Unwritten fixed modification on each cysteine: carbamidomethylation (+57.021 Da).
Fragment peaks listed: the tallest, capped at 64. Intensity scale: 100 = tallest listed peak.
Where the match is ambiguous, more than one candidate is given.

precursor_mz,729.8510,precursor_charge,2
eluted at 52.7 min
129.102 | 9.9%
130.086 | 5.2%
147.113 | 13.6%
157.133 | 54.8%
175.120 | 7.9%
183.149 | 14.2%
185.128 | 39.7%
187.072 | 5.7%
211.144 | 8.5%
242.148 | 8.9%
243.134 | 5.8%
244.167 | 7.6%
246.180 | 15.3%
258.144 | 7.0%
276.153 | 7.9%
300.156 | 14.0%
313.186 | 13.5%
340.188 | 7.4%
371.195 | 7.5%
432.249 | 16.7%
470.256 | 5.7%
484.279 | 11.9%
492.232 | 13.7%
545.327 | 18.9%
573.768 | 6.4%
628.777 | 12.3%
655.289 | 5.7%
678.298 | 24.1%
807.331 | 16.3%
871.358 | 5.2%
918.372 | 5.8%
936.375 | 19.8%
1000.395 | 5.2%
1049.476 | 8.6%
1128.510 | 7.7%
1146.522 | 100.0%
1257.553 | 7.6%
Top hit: ALQPLEEGESEEK (secure)
Modifications: none
Theoretical neutral mass: 1457.6886 Da
Mass error: -0.8 ppm
Intensity explained: 79%
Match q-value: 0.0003
Protein match: Major vault protein (Mvp, Q62667)
Position in protein: 336-348
Species: Rattus norvegicus
Order not fixed by the main ion series: A1-L2, G8-E9, S10-E11
Labelled peaks:
m/z 147.113: y1
m/z 276.153: y2
m/z 492.232: y4
m/z 678.298: y6
m/z 807.331: y7
m/z 936.375: y8
m/z 1049.476: y9
m/z 1146.522: y10
m/z 573.768: y10++
m/z 185.128: b2
m/z 313.186: b3
m/z 129.102: y1-H2O
m/z 130.086: y1-NH3
m/z 258.144: y2-H2O
m/z 918.372: y8-H2O
m/z 1128.510: y10-H2O
m/z 1257.553: y11-NH3
m/z 628.777: y11-H2O++
m/z 157.133: a2
m/z 183.149: int(PL-CO)
m/z 187.072: int(EG)
m/z 211.144: int(PL)
m/z 242.148: int(LQ)
m/z 243.134: int(LE)
m/z 340.188: int(PLE)
m/z 655.289: int(PLEEGE)

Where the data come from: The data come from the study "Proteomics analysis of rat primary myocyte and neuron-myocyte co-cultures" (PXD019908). The material is from Rattus norvegicus. Sample conditions: material: neonatal cardiomyocyte and sympathetic neuron co-culture cells; treatment: co-culture with sympathetic stellate neurons. The proteins underwent trypsin digestion. The data come from Q Exactive.